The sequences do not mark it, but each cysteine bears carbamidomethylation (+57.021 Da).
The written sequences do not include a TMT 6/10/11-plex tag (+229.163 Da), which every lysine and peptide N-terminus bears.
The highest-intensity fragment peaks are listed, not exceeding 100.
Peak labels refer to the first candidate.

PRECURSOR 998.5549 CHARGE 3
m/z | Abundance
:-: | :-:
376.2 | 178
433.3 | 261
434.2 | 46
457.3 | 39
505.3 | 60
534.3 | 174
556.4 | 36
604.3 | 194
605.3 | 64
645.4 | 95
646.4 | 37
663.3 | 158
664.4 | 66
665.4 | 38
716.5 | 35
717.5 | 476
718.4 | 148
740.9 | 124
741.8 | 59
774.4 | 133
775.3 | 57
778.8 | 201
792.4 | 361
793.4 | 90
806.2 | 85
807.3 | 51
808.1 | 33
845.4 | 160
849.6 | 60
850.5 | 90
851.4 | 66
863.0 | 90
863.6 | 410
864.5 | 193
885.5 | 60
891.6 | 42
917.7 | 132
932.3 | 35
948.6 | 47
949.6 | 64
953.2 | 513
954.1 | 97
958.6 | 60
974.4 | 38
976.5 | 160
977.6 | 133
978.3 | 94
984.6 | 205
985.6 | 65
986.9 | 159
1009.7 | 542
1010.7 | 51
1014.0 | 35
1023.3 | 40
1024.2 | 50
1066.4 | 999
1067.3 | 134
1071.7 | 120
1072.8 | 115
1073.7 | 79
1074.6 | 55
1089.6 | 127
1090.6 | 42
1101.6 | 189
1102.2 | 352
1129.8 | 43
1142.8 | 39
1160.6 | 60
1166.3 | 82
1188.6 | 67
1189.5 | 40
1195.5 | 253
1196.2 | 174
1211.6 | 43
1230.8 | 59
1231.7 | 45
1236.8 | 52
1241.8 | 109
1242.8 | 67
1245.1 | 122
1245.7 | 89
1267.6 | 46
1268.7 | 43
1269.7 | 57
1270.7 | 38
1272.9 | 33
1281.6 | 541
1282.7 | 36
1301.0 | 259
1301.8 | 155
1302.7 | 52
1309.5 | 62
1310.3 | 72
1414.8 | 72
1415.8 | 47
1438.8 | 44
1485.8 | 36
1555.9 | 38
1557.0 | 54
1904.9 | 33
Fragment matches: [(376.2, "y1"), (433.3, "y2"), (534.3, "y3"), (663.3, "y4"), (792.4, "y5"), (863.6, "y6"), (976.5, "y7"), (1089.6, "y8"), (1160.6, "y9"), (1195.5, "y21++"), (457.3, "b2"), (604.3, "b3"), (717.5, "b4"), (885.5, "b6"), (984.6, "b7"), (1241.8, "b10"), (1555.9, "b13"), (778.8, "b13++"), (917.7, "b15++"), (1904.9, "b16"), (953.2, "b16++"), (1009.7, "b17++"), (1066.4, "b18++"), (1101.6, "b19++"), (1166.3, "b20++"), (1230.8, "b21++"), (1281.6, "b22++"), (645.4, "y4-H2O"), (774.4, "y5-H2O"), (845.4, "y6-H2O"), (958.6, "y7-H2O"), (1301.0, "b23-H2O++"), (1071.7, "b8 or y8-H2O"), (434.2, "y2 M+1"), (605.3, "b3 M+1"), (664.4, "y4 M+1"), (718.4, "b4 M+1"), (793.4, "y5 M+1"), (864.5, "y6 M+1"), (985.6, "b7 M+1"), (1242.8, "b10 M+1")]
Proposed sequence: NLFLPAVSGLSQVDYALIAEETGK
Confidence: firm, 99%
Runners-up: none found
Modifications: only the fixed ones; Chemical formula: C131[13C]8H223N29[15N]2O41; Monoisotopic mass: 2992.6527 Da; Explained intensity: 66%; Bonds covered: 16 of 23; Organism: Rattus norvegicus; Precursor neutral mass: 2992.643 Da; Termini: one end was not made by the enzyme

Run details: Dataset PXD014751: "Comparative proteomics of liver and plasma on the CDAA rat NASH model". The sample under study is from Rattus norvegicus. Experimental condition: strain: Han Wistar (RjHan:WI); time: 12 weeks on diet; diet: CDAA and CSAA animals mixed in one TMT plex. Peptides were generated by digestion with trypsin. Acquired on Orbitrap Fusion Lumos with CID. Expect fragment mass errors of up to 0.5 m/z.